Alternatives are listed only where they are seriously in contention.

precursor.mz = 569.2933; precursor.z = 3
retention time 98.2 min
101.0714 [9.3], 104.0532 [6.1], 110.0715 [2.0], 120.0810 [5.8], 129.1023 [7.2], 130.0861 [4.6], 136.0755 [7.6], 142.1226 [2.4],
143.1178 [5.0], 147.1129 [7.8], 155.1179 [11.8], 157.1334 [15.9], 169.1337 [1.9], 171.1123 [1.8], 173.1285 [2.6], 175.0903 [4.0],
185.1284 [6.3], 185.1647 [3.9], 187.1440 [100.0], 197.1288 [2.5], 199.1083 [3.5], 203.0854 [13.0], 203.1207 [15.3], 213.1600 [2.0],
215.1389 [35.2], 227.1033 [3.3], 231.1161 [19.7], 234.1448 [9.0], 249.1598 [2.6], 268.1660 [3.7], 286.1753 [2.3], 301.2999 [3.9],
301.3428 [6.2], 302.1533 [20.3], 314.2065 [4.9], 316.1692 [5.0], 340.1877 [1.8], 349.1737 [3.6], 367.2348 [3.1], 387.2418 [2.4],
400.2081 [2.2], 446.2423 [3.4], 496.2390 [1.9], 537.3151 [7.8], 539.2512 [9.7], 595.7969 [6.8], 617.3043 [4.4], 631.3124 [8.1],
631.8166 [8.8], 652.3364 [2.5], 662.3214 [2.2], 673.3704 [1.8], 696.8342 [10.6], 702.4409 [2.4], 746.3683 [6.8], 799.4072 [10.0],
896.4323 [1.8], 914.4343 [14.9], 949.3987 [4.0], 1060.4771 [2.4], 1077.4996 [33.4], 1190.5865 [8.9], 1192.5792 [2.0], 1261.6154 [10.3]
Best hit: TLVMAIYDFDRFSK
Confidence: near certain
Alternative assignments: none close
Modifications: none
Formula: C79H120N18O22S
Error: +2.1 ppm
Backbone bonds with an ion: 11 of 13
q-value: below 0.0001
Precursor neutral mass: 1704.858 Da
Residues the ladder does not order: T1-L2, R11-F12
Fragment matches: 104.05 immonium M; 120.08 immonium F; 129.10 y1-18; 130.09 y1-17; 136.08 immonium Y; 147.11 y1; 157.13 AI-28 internal; 175.09 MA-28 internal; 185.13 AI internal; 185.16 LV-28 internal; 187.14 a2; 197.13 b2-18; 203.09 MA internal; 203.12 VM-28 internal; 213.16 LV internal; 215.14 b2; 231.12 VM internal; 234.14 y2; 302.15 VMA internal; 314.21 b3; 316.17 MAI internal; 400.21 y6^2+; 537.32 y4; 539.25 y8^2+; 595.80 y9^2+; 631.31 y10^2+; 631.82 y10^2+ M+1; 652.34 y5; 696.83 y11^2+; 746.37 y12^2+; 799.41 y6; 896.43 y7-18; 914.43 y7; 1060.48 y8-17; 1077.50 y8; 1190.59 y9; 1261.62 y10

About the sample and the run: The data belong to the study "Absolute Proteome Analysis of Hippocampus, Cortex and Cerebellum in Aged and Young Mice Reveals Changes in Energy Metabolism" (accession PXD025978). The sample was obtained from Mus musculus. The sample: strain: C57BL/10J; extract: SDS lysate, MED FASP LysC and trypsin digest. Digest: trypsin. The mass spectrometer used was Q Exactive HF, with HCD as the fragmentation method.